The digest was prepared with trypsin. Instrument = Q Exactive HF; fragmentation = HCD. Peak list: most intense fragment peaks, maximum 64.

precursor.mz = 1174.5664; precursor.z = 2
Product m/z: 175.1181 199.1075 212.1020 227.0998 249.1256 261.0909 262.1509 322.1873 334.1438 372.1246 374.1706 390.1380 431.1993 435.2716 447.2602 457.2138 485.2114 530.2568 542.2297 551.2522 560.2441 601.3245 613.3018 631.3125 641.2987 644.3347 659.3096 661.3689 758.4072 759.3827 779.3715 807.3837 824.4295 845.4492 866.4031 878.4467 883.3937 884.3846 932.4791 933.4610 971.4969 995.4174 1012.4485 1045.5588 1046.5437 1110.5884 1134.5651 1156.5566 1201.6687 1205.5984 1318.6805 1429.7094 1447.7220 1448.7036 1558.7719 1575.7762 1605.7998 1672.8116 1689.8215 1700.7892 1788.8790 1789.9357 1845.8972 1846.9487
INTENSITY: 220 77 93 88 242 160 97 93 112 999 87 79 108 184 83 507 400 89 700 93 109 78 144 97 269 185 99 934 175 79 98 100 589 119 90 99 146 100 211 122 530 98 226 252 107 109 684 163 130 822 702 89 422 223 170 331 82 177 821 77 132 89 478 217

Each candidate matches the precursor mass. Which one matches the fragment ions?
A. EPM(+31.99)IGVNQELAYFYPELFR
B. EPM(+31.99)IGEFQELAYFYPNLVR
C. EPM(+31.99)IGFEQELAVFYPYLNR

Answer: A (EPM(+31.99)IGVNQELAYFYPELFR). b and y ions with a match: 18 for A, 6 for B and 6 for C.

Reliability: 90%
What each peak is: 372.1246: b3-H2O; 661.3689: y5; 1205.5984: y9; 1689.8215: y13; 1318.6805: y10; 542.2297: b5-H2O; 1134.5651: y8; 824.4295: y6; 971.4969: y7; 1845.8972: y15; 1447.7220: y11; 485.2114: b4-H2O; 1575.7762: y12; 641.2987: b6-H2O; 1012.4485: b9-H2O; 175.1181: y1; 644.3347: y5-NH3; 435.2716: y3; 1672.8116: y13-NH3; 1558.7719: y12-NH3; 261.0909: int PM(+31.99); 883.3937: b8-H2O; 1788.8790: y14; 334.1438: int M(+31.99)IG; 560.2441: b5; 884.3846: b8-NH3; 659.3096: b6; 631.3125: a6; 322.1873: y2; 1429.7094: y11-H2O; 227.0998: b2; 390.1380: b3; 199.1075: a2